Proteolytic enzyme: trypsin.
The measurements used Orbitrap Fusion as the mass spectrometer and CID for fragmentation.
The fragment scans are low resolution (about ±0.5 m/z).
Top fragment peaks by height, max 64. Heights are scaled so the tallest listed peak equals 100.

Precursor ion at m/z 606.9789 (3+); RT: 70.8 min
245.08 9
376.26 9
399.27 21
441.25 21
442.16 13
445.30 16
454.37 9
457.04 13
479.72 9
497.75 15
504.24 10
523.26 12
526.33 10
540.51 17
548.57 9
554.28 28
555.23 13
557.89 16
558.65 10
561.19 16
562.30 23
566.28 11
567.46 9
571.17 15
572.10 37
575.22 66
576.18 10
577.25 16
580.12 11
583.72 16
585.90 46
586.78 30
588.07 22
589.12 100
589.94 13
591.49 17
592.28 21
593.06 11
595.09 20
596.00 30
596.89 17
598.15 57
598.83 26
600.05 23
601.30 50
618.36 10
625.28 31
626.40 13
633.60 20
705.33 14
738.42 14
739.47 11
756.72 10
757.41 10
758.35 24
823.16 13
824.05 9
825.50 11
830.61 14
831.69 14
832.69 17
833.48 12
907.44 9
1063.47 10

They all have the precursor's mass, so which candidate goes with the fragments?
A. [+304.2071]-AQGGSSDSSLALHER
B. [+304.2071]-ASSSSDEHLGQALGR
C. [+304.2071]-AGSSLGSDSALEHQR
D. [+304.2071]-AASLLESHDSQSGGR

Candidate A: [+304.2071]-AQGGSSDSSLALHER.

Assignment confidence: 0.99
Peak identities:
  441.25 y3
  554.28 y4
  625.28 y5
  738.42 y6
  825.50 y7
  457.04 y8++
  557.89 y10++
  376.26 b1
  504.24 b2
  561.19 b3
  618.36 b4
  705.33 b5
  907.44 b7
  454.37 b7++
  497.75 b8++
  598.15 b10++
  633.60 b11++
  758.35 b13++
  823.16 b14++
  589.12 b10-H2O++
  555.23 y4 M+1
  626.40 y5 M+1